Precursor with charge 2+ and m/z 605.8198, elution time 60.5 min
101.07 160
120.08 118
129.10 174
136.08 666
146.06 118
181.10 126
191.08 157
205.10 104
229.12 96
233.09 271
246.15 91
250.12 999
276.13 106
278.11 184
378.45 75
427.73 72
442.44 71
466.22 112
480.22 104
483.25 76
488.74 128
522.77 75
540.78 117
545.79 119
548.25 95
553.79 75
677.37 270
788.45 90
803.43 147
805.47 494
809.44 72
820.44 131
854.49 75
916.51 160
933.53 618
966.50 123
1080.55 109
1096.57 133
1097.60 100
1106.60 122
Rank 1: NYQKRFQNL
Chance of being right: 99%
PTMs: none
Precursor mass error: -0.3 ppm
Source protein: Opioid growth factor receptor (OGFR, Q9NZT2)
Protein positions: 195-203
Organism: Homo sapiens
Observed mass: 1209.625 Da
Peak identities: 246.15 [y2] | 677.37 [y5] | 805.47 [y6] | 933.53 [y7] | 278.11 [b2] | 483.25 [b7++] | 229.12 [y2-NH3] | 788.45 [y6-NH3] | 250.12 [a2] | 276.13 [internal FQ] | 101.07 [imm Q] | 120.08 [imm F] | 136.08 [imm Y]

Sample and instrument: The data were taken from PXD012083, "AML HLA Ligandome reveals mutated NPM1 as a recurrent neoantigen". The sample was taken from Homo sapiens. Recorded for this sample: material: peripheral blood mononuclear cells; clinical group: acute myeloid leukemia; extract: HLA-bound peptides (immunoprecipitation). Was there a digestion step? No, the peptides were measured without protease treatment. Fragmentation used: HCD.